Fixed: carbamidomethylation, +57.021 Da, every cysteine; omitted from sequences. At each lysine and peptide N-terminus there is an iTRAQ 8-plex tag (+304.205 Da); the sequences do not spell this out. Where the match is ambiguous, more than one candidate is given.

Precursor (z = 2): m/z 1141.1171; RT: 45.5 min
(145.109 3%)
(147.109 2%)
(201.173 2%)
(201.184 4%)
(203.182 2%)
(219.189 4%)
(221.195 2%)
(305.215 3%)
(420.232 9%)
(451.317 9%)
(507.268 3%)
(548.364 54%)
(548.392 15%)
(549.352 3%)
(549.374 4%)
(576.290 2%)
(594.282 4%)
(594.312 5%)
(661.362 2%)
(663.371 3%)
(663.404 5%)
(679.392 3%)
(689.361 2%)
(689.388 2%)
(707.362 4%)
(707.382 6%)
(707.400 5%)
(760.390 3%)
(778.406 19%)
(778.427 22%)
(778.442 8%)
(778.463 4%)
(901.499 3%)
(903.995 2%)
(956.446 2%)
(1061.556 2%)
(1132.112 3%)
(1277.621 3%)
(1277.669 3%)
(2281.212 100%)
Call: DSSLAPWTDLLDDPK, probability 99%
Formula: C88[13C]14H161N23[15N]2O33
Monoisotopic mass: 2280.2099 Da
Mass error: +4.3 ppm
Explained intensity: 68%
Backbone bonds with an ion: 10 of 14
Order taken from the database: P6-W7, T8-D9, L10-D12
Interpreted peaks: 2281.212 = prec | 548.364 = y(2) | 778.427 = b(5) | 420.232 = b(1) | 451.317 = y(1) | 707.382 = b(4) | 663.404 = y(3) | 594.312 = b(3) | 1277.621 = b(9) | 507.268 = b(2) | 1132.112 = prec-H2O²⁺ | 679.392 = a(4) | 1061.556 = b(7) | 689.388 = b(4)-H2O | 576.290 = b(3)-H2O

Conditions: Organism of origin: Arachis hypogaea. iTRAQ-labelled peptides pooled, fractionated by high-pH (pH 9.8) reversed-phase HPLC on a Prominence system, fractions analysed on a TripleTOF 5600. Sample details: run type: fraction series; material: shell; extract: high-pH reversed-phase peptide fraction; itraq channels: mixed treatment conditions. enzyme=trypsin. Measured on TripleTOF 5600.